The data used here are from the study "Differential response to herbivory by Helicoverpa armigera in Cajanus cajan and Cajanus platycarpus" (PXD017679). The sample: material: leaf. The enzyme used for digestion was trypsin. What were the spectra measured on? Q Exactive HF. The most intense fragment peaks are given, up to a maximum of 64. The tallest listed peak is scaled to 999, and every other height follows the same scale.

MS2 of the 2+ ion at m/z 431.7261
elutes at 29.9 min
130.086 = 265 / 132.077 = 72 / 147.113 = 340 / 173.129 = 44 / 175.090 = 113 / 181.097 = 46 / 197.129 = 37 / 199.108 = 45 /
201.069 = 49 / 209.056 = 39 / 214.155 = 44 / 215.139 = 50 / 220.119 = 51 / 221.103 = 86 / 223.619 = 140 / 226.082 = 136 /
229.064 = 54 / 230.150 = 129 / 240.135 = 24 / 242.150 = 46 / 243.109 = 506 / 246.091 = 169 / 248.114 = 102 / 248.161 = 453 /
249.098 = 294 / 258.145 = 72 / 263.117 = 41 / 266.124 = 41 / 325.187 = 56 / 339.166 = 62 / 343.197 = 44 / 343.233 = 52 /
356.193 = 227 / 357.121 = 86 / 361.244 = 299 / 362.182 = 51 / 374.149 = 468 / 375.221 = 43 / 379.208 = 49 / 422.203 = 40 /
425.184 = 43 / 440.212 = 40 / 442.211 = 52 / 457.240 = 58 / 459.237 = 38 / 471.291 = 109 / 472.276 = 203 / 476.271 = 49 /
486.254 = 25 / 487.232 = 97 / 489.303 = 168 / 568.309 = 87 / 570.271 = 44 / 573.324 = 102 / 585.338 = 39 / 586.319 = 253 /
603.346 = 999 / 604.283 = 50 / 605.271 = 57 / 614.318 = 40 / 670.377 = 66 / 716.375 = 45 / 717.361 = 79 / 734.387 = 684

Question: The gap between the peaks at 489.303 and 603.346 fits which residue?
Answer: Spacing 114.043 -> asparagine (N), residue mass 114.043.

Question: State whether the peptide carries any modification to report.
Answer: No, none.

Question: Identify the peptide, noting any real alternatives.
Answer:
1) GAMNQLTK (99%)

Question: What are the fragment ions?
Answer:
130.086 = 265 [y1-NH3] / 132.077 = 72 [?] / 147.113 = 340 [y1] / 173.129 = 44 [?] / 175.090 = 113 [?] / 181.097 = 46 [?] / 197.129 = 37 [internal-LT-H2O] / 199.108 = 45 [?] /
201.069 = 49 [?] / 209.056 = 39 [?] / 214.155 = 44 [internal-QL-CO] / 215.139 = 50 [internal-LT] / 220.119 = 51 [?] / 221.103 = 86 [?] / 223.619 = 140 [?] / 226.082 = 136 [?] /
229.064 = 54 [?] / 230.150 = 129 [y2-H2O] / 240.135 = 24 [?] / 242.150 = 46 [internal-QL] / 243.109 = 506 [internal-NQ] / 246.091 = 169 [internal-MN] / 248.114 = 102 [?] / 248.161 = 453 [y2] /
249.098 = 294 [?] / 258.145 = 72 [?] / 263.117 = 41 [?] / 266.124 = 41 [?] / 325.187 = 56 [internal-QLT-H2O] / 339.166 = 62 [?] / 343.197 = 44 [internal-QLT] / 343.233 = 52 [y3-H2O] /
356.193 = 227 [internal-NQL] / 357.121 = 86 [b4-NH3] / 361.244 = 299 [y3] / 362.182 = 51 [?] / 374.149 = 468 [b4] / 375.221 = 43 [?] / 379.208 = 49 [?] / 422.203 = 40 [?] /
425.184 = 43 [?] / 440.212 = 40 [?] / 442.211 = 52 [?] / 457.240 = 58 [internal-NQLT] / 459.237 = 38 [?] / 471.291 = 109 [y4-H2O] / 472.276 = 203 [y4-NH3] / 476.271 = 49 [?] /
486.254 = 25 [?] / 487.232 = 97 [internal-MNQL] / 489.303 = 168 [y4] / 568.309 = 87 [?] / 570.271 = 44 [?] / 573.324 = 102 [?] / 585.338 = 39 [y5-H2O] / 586.319 = 253 [y5-NH3] /
603.346 = 999 [y5] / 604.283 = 50 [?] / 605.271 = 57 [?] / 614.318 = 40 [?] / 670.377 = 66 [?] / 716.375 = 45 [y6-H2O] / 717.361 = 79 [y6-NH3] / 734.387 = 684 [y6]

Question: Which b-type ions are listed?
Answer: b4.

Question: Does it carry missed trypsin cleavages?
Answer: No missed sites.